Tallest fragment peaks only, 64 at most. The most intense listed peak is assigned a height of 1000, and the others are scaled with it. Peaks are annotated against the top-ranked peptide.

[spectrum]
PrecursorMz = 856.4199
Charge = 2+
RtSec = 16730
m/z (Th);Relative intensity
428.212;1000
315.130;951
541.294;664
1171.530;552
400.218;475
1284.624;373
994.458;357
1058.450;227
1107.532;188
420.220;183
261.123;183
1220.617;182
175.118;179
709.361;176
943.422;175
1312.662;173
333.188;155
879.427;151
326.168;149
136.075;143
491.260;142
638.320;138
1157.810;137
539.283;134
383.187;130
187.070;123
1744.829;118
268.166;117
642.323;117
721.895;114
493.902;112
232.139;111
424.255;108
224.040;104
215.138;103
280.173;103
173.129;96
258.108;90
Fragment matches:
y_1: 175.12
y_2: 232.14
y_3: 333.19
y_4: 420.22
y_5: 491.26
y_6: 638.32
y_7: 709.36
y_9: 943.42
y_10: 1058.45
y_11: 1171.53
y_12: 1284.62
b_2: 187.07
b_3: 258.11
b_4: 315.13
b_5: 428.21
b_6: 541.29
y_9-CH4SO: 879.43
y_10-CH4SO: 994.46
y_11-CH4SO: 1107.53
y_12-CH4SO: 1220.62
a_5: 400.22
Peptide candidates:
1. DAAGLILDSM[Oxidation]AFASTGR (99%)
Mods: oxidation on M10 | Precursor mass error: +0.3 ppm | Backbone bonds with an ion: 14 of 16 | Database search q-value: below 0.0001 | Source protein: Aminopeptidase (TRIADDRAFT_63531, B3RHX6) | Position in protein: 692-708 | Neutral mass: 1710.825 Da | Residues whose order the peaks leave open: D1-A2, S9-M10

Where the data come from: Sample species: Trichoplax sp. H2. Sample details: material: whole animals. The sample was digested using trypsin. Spectra from Q Exactive, fragmentation method HCD.